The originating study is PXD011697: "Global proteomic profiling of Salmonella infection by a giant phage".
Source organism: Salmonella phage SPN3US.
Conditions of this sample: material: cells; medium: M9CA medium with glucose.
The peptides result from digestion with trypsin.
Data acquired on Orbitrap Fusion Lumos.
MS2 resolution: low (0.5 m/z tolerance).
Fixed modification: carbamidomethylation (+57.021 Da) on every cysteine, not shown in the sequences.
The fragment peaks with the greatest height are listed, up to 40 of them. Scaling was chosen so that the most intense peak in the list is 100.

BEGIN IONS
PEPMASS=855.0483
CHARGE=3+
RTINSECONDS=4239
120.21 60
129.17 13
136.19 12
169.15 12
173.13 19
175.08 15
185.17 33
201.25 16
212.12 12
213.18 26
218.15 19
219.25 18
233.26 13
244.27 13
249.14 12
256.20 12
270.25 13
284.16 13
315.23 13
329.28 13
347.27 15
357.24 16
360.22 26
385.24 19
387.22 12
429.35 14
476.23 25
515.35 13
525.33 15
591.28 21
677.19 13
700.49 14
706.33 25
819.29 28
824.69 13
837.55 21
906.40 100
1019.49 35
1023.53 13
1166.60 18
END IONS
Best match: LVM(+15.99)SCM(+15.99)TPATDGTFISIDDEEAK
Confidence in the match: secure, 99%
Theoretical neutral mass: 2562.1176 Da; Mass error: +2.1 ppm; Neutral mass: 2562.123 Da
Labelled peaks:
120.21	immonium F
129.17	y1-H2O
185.17	a2
213.18	b2
218.15	y2
329.28	y3-H2O
347.27	y3
360.22	b3
476.23	y4
591.28	y5
706.33	y6
819.29	y7
906.40	y8
1019.49	y9
1023.53	b9
1166.60	y10